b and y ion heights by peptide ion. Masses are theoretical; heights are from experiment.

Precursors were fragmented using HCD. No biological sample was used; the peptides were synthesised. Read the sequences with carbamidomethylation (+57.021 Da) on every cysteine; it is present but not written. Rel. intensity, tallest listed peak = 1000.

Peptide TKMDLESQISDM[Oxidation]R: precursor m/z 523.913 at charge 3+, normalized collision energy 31
175.119 (277) (y1)
230.150 (88) (b2)
238.612 (11) (b4^2+)
262.610 (56) (y4^2+)
319.152 (38) (y5^2+)
322.154 (323) (y2)
359.676 (57) (b6^2+)
361.190 (31) (b3)
403.192 (37) (b7^2+)
437.181 (104) (y3)
467.221 (21) (b8^2+)
476.217 (81) (b4)
523.763 (122) (b9^2+)
524.213 (1000) (y4)
589.301 (151) (b5)
637.297 (394) (y5)
718.344 (160) (b6)
765.356 (43) (y6)
805.376 (62) (b7)
852.388 (45) (y7)
933.435 (203) (b8)

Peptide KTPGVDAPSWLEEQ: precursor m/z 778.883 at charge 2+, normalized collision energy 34
147.076 (1000) (y1)
230.150 (119) (b2)
276.119 (159) (y2)
327.203 (11) (b3)
405.162 (43) (y3)
427.224 (8) (b9^2+)
483.293 (56) (b5)
518.246 (42) (y4)
520.264 (48) (b10^2+)
576.806 (33) (b11^2+)
598.320 (79) (b6)
641.327 (54) (b12^2+)
669.357 (161) (b7)
704.325 (22) (y5)
766.409 (16) (b8)
853.441 (135) (b9)
888.410 (71) (y7)
959.447 (18) (y8)
1039.521 (259) (b10)
1152.605 (102) (b11)
1281.647 (78) (b12)
1327.616 (24) (y12)
1410.690 (18) (b13)

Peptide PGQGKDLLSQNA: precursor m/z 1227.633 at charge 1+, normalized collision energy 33
155.081 (31) (b2)
283.140 (272) (b3)
340.162 (166) (b4)
468.257 (536) (b5)
583.283 (462) (b6)
696.367 (594) (b7)
809.452 (1000) (b8)
888.479 (67) (y8)
896.484 (275) (b9)
945.500 (77) (y9)
1024.542 (306) (b10)
1130.580 (75) (y11)
1138.585 (256) (b11)

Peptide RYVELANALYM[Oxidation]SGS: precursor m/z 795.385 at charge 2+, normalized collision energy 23
106.050 (15) (y1)
163.071 (17) (y2)
250.103 (186) (y3)
320.172 (33) (b2)
397.139 (578) (y4)
419.240 (127) (b3)
423.727 (29) (b7^2+)
459.246 (187) (b8^2+)
515.788 (292) (b9^2+)
548.283 (153) (b4)
560.202 (567) (y5)
597.319 (437) (b10^2+)
661.367 (248) (b5)
670.837 (416) (b11^2+)
673.286 (181) (y6)
714.353 (141) (b12^2+)
732.404 (286) (b6)
742.864 (60) (b13^2+)
744.323 (101) (y7)
846.447 (219) (b7)
858.366 (94) (y8)
917.484 (406) (b8)
929.403 (65) (y9)
1030.568 (1000) (b9)
1042.487 (33) (y10)
1171.530 (24) (y11)
1193.631 (590) (b10)
1270.598 (6) (y12)
1340.667 (201) (b11)
1427.699 (8) (b12)

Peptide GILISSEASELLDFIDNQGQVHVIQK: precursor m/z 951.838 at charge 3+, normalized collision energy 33
147.113 (83) (y1)
171.113 (416) (b2)
275.171 (80) (y2)
284.197 (1000) (b3)
388.255 (252) (y3)
397.281 (105) (b4)
487.324 (107) (y4)
624.383 (238) (y5)
633.333 (52) (y11^2+)
723.451 (72) (y6)
763.410 (55) (y13^2+)
877.465 (63) (y15^2+)
908.531 (159) (y8)
1077.563 (63) (y19^2+)
1150.633 (134) (y10)
1265.660 (237) (y11)
1378.744 (115) (y12)
1525.812 (127) (y13)